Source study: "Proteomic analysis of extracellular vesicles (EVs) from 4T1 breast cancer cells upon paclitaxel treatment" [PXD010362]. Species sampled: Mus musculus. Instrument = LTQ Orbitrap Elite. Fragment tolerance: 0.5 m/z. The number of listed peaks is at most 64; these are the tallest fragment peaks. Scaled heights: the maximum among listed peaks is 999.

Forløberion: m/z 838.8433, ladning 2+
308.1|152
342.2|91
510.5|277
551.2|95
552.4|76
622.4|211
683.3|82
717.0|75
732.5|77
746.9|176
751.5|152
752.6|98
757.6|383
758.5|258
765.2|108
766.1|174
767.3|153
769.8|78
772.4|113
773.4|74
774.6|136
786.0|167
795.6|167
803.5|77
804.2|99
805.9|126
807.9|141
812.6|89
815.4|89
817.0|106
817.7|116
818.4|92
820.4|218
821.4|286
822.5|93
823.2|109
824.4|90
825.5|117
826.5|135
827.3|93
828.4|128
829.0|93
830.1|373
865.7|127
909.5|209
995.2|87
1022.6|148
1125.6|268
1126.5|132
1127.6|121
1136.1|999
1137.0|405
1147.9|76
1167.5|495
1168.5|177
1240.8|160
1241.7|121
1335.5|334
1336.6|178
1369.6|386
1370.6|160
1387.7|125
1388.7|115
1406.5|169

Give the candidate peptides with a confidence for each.
KAAAPAPEEEMDEC[+57.0215]E
Chance of being right: 99%

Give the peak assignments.
308.1: y2
683.3: y5
1167.5: y9
1335.5: y11
1406.5: y12
342.2: b4
1125.6: b11
1369.6: b13
830.1: p-H2O++
1126.5: b11 M+1
1168.5: y9 M+1
1336.6: y11 M+1
1370.6: b13 M+1

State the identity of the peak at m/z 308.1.
m/z 308.1 is identified as y2, representing the last 2 residues (CE), charge 1+.

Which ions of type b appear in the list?
b4, b11 and b13.